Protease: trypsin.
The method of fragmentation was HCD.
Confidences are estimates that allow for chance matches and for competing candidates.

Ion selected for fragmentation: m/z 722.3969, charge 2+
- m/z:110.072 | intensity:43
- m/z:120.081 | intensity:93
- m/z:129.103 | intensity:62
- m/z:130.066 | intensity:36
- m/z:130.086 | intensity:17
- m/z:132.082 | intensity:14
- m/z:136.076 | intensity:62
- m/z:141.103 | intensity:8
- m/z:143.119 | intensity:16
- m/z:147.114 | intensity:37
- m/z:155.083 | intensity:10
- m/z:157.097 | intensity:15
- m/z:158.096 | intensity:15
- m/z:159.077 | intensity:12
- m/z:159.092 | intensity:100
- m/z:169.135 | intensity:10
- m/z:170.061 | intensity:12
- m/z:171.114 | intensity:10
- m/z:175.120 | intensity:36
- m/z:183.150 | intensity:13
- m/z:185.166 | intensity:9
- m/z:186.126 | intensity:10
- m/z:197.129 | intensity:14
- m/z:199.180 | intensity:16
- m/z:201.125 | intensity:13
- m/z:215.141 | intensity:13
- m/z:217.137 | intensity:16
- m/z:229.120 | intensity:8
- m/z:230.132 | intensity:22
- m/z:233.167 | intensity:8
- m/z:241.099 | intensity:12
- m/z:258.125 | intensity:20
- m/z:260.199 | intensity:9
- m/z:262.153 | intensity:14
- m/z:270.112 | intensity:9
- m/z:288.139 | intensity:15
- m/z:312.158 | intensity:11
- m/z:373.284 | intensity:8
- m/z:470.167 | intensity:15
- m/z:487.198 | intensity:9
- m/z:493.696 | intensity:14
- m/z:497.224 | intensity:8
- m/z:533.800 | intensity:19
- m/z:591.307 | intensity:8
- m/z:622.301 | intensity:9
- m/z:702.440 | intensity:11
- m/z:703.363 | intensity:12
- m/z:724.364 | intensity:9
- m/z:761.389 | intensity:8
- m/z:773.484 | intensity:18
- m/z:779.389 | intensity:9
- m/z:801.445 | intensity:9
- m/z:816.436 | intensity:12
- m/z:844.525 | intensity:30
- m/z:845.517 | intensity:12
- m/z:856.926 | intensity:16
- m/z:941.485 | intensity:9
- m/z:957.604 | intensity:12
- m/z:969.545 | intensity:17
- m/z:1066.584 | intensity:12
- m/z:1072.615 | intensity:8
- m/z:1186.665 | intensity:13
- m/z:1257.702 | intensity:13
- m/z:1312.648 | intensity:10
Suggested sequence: WANDLAASLELLK
Chance of being right: 99%
Mods: none
Elemental formula: C66H106N16O20
Calculated mass: 1442.7769 Da
Explained intensity: 35%
Bonds covered: 10 of 12
Neutral mass: 1442.779 Da
Specificity: one end was not made by the enzyme
Peak annotations:
129.103	y1-18
130.086	y1-17
147.114	y1
159.092	W immonium
230.132	a2
258.125	b2
260.199	y2
373.284	y3
470.167	b4-17
487.198	b4
702.440	y6
773.484	y7
844.525	y8
957.604	y9
1072.615	y10
1186.665	y11
1257.702	y12